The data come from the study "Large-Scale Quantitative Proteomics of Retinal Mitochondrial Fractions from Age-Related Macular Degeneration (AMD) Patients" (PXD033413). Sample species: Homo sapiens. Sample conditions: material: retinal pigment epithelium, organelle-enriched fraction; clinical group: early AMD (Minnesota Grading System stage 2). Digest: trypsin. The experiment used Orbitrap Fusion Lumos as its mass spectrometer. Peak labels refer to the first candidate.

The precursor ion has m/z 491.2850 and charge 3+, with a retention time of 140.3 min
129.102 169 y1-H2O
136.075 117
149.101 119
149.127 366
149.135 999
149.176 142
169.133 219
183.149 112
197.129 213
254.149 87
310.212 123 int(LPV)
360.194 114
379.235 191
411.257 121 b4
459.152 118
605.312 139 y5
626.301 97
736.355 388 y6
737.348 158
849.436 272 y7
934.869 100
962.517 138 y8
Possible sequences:
  ISLPVILMDETLK, probability 90%
Formula: C67H118N14O20S
Precursor error: -2.4 ppm
Explained intensity: 30%
Cleavages seen: 5 of 12
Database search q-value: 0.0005
From protein: Sarcoplasmic/endoplasmic reticulum calcium ATPase 2 (ATP2A2, P16615)
Protein's organism: Homo sapiens
Residues the ladder does not order: I1-P4, D9-K13